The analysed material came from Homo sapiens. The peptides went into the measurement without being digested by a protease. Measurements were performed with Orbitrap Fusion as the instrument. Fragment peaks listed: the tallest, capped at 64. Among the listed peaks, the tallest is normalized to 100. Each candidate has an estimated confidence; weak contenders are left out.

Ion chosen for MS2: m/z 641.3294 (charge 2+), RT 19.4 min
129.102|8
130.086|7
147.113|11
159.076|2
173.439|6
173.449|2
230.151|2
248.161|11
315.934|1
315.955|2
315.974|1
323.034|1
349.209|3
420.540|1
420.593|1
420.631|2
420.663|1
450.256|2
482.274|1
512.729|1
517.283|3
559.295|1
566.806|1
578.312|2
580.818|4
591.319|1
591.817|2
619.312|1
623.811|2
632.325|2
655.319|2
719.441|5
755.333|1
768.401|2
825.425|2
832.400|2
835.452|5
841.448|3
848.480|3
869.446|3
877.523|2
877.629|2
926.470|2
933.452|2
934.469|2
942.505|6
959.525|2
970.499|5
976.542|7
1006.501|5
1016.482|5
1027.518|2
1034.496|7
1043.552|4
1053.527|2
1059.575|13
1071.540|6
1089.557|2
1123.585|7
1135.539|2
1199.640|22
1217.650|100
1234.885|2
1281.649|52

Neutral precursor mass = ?
It is 1280.644 Da, since (m/z − 1.00728) × 2 gives that value.

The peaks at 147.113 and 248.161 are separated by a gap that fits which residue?
A difference of 101.048 is observed; it matches threonine (T), residue mass 101.048.

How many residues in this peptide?
11 residues in total.

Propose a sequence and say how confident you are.
- GTM[Oxidation]QERITTTK (near certain, 99%)

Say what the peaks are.
y1-H2O+ (129.10); y1-NH3+ (130.09); y1+ (147.11); b2+ (159.08); y2-H2O+ (230.15); y2+ (248.16); y3+ (349.21); y4+ (450.26); precursor-H2O++ (632.33); b6-CH4SO+ (655.32); y6+ (719.44); b7-CH4SO+ (768.40); b7+ (832.40); y7+ (848.48); b8-CH4SO+ (869.45); b8+ (933.45); y8-NH3+ (959.53); b9-CH4SO+ (970.50); y8+ (976.54); a9+ (1006.50); b9-H2O+ (1016.48); b9+ (1034.50); y9-CH4SO+ (1059.58); b10-CH4SO+ (1071.54); y9+ (1123.59); b10+ (1135.54); precursor+ (1281.65)

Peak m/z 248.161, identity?
m/z 248.161 is y2+: the last 2 residues (TK), charge 1+.

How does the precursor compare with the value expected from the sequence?
With a calculated m/z of 641.3270, the error comes to +3.7 ppm.

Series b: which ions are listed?
b2, b7, b8, b9 and b10.

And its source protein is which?
ATP synthase F(1) complex subunit beta, mitochondrial (ATP5F1B, P06576), residues 340 to 350.